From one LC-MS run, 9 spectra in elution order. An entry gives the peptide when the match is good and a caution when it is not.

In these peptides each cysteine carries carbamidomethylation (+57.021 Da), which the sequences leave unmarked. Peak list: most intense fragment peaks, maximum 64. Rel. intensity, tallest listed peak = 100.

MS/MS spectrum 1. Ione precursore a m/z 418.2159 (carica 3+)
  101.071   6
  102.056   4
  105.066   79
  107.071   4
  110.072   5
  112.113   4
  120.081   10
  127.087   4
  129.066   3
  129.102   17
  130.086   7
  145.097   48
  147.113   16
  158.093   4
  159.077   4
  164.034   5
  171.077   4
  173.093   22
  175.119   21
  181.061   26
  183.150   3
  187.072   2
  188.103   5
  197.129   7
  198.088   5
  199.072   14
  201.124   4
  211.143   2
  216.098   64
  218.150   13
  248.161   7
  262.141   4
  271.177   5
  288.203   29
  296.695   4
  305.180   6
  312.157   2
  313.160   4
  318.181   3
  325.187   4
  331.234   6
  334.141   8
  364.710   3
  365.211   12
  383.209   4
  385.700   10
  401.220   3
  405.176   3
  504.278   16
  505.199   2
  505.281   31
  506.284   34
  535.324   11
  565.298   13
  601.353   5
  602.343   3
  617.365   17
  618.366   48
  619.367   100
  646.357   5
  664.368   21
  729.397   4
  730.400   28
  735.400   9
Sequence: no peptide assigned

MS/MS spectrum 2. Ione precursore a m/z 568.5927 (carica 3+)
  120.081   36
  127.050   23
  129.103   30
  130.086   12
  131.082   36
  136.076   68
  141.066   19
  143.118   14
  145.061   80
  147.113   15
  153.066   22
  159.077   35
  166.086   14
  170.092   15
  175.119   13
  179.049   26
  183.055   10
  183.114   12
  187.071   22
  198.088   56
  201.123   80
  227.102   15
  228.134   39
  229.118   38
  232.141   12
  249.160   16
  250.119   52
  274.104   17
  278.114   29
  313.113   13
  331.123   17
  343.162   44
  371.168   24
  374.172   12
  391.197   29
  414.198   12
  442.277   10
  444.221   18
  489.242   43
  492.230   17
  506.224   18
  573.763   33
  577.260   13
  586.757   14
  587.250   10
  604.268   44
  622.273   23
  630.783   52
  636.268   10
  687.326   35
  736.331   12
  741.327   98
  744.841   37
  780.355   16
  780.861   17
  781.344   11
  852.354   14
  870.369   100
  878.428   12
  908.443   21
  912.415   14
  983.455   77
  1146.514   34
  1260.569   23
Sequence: unidentified

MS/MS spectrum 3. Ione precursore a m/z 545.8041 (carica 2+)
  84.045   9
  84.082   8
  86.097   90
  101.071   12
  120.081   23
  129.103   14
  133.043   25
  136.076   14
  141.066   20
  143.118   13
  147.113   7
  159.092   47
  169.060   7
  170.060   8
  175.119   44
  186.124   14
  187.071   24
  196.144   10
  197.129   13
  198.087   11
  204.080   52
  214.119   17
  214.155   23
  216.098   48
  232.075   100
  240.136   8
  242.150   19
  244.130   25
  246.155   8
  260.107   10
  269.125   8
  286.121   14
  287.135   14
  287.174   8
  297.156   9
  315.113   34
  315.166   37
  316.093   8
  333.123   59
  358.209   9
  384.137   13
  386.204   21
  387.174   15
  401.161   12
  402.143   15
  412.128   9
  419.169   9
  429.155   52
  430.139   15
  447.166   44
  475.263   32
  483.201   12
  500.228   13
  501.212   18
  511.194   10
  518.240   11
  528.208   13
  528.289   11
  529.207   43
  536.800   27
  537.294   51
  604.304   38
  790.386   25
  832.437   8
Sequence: none found

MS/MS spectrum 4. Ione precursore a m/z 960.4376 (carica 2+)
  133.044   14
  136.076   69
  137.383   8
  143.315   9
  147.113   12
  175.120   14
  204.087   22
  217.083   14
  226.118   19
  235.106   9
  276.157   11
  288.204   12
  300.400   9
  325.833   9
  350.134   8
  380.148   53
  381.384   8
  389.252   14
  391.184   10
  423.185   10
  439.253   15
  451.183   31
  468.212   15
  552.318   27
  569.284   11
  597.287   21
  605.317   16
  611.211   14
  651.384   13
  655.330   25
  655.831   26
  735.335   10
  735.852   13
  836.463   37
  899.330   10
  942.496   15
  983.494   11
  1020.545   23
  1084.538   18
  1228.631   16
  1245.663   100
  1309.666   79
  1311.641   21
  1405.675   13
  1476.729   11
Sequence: unassigned

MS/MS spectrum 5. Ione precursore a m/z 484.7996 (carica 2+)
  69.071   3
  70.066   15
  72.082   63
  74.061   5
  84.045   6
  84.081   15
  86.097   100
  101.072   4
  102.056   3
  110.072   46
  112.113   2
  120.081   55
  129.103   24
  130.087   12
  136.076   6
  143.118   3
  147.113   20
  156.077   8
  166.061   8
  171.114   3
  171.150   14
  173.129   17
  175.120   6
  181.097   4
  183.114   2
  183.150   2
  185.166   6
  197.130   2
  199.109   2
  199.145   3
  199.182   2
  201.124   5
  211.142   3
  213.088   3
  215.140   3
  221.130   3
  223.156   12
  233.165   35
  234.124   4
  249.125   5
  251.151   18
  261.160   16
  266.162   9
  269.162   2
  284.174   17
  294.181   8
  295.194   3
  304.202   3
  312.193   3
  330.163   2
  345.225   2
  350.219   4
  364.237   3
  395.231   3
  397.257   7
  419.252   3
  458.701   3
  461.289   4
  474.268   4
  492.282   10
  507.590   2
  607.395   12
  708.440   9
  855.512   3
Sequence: IFTPLLHK
Confidence: strong, 85%
Mods: none
Molecular formula: C48H77N11O10
Calculated mass: 967.5855 Da
Share of listed intensity explained: 69%
Assignments:
70.07,imm P
74.06,imm T
84.08,imm K-NH3
86.10,imm L/I
110.07,imm H
120.08,imm F
129.10,y1-H2O+
130.09,y1-NH3+
147.11,y1+
171.11,TP-CO internal
181.10,TP-H2O internal
199.11,TP internal
221.13,FT-CO internal
223.16,LH-CO internal
233.17,a2+
249.13,FT internal
251.15,LH internal
261.16,b2+
266.16,y2-H2O+
284.17,y2+
294.18,TPL-H2O internal
304.20,y5++
312.19,TPL internal
364.24,LLH internal
397.26,y3+
419.25,y7-H2O++
461.29,PLLH internal
607.40,y5+
708.44,y6+
855.51,y7+

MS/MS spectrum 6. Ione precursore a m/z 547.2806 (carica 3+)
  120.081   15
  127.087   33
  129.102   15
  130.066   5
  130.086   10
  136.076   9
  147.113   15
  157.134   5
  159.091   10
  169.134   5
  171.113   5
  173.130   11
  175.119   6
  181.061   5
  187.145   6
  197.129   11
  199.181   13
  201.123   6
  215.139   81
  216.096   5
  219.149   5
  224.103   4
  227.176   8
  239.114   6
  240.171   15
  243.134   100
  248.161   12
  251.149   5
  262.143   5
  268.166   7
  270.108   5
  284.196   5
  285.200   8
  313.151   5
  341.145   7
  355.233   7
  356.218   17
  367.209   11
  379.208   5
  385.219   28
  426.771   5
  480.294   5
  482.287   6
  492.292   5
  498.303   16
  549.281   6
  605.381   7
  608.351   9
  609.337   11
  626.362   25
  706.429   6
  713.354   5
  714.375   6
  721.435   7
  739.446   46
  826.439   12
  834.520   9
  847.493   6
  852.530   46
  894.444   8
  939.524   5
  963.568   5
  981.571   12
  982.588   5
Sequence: none found
Several fragments fit a peptide of similar m/z: LEILQIHTK (2+), giving y1+ 147.11, b2+ 243.13, y2+ 248.16, b3+ 356.22, y3+ 385.22, y4+ 498.30, y5+ 626.36, y6+ 739.45, y7+ 852.53, y8+ 981.57

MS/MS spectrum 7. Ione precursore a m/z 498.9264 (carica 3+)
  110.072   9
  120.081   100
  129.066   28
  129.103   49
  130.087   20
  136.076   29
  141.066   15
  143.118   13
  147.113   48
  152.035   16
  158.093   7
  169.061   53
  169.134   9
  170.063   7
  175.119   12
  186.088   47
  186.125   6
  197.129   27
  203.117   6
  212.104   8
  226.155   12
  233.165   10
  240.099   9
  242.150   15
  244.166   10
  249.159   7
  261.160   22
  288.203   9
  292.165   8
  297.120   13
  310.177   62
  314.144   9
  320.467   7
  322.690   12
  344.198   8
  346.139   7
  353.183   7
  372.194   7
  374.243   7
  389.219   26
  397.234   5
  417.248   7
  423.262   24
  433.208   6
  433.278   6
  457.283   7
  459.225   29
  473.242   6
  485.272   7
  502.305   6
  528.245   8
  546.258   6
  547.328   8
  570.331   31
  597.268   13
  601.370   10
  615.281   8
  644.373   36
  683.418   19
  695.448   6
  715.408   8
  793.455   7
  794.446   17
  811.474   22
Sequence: no confident match

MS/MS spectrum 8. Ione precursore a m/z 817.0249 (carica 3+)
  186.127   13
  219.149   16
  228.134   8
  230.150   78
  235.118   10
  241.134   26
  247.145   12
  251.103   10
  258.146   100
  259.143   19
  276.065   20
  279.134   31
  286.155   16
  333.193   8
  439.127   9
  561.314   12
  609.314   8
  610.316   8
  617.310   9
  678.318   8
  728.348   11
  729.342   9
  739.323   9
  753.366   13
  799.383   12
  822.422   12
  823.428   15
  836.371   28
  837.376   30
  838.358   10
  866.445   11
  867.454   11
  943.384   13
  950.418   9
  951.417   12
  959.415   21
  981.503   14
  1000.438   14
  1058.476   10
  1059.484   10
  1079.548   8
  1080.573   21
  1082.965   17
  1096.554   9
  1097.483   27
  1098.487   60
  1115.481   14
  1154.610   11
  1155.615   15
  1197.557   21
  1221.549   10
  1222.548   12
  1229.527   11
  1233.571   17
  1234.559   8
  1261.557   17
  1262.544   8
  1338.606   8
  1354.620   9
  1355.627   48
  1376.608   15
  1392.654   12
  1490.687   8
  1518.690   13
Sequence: WVFEDEHDGIYVCASNGHWK
Confidence: strong, 90%
Mods: only the fixed ones
Molecular formula: C111H149N29O33S
Calculated mass: 2448.0593 Da
Share of listed intensity explained: 10%
Assignments:
286.16,b2+
333.19,y2+
728.35,y6+
799.38,y7+
959.42,y8+
1058.48,y9+
1059.48,y9+ 13C
1221.55,y10+
1222.55,y10+ 13C

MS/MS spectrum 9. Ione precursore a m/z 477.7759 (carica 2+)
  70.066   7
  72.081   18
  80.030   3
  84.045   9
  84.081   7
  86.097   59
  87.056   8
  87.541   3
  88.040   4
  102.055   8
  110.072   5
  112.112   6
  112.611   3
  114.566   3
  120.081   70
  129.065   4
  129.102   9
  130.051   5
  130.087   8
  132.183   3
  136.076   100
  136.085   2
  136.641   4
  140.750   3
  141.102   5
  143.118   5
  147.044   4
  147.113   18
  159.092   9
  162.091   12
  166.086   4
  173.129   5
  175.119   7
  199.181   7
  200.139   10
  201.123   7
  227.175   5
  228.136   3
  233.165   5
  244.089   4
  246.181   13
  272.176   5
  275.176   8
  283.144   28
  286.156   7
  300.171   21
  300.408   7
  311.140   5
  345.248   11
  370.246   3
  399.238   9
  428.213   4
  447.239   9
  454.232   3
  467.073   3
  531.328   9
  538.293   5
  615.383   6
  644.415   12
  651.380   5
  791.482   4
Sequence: YFLWVVK
Confidence: strong, 95%
Mods: none
Molecular formula: C51H71N9O9
Calculated mass: 953.5375 Da
Share of listed intensity explained: 68%
Assignments:
72.08,imm V
84.08,imm K-NH3
86.10,imm L/I
120.08,imm F
129.10,y1-H2O+
130.09,y1-NH3+
136.08,imm Y
147.11,y1+
159.09,imm W
246.18,y2+
272.18,LW-CO internal
283.14,a2+
286.16,WV internal
300.17,LW internal
311.14,b2+
345.25,y3+
399.24,LWV internal
447.24,FLW internal
531.33,y4+
644.42,y5+
791.48,y6+

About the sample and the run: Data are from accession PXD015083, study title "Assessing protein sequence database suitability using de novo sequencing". The study evaluates automated de novo peptide sequencing as a way to judge whether tandem mass spectra contain peptide spectra and whether a protein sequence database suits a sample from unsequenced species or mixed communities. Various samples were analysed, including human cells, nematodes, insects, cave bear bone, fish hydrogel and glacial silt; this run is the ampullae of Lorenzini hydrogel from a little skate. Experimental condition: organism: Leucoraja erinacea (little skate); material: ampullae of Lorenzini hydrogel; extract: tryptic digest, MCX solid phase extraction. Digestion of the proteins employed trypsin. The spectra were recorded with HCD fragmentation.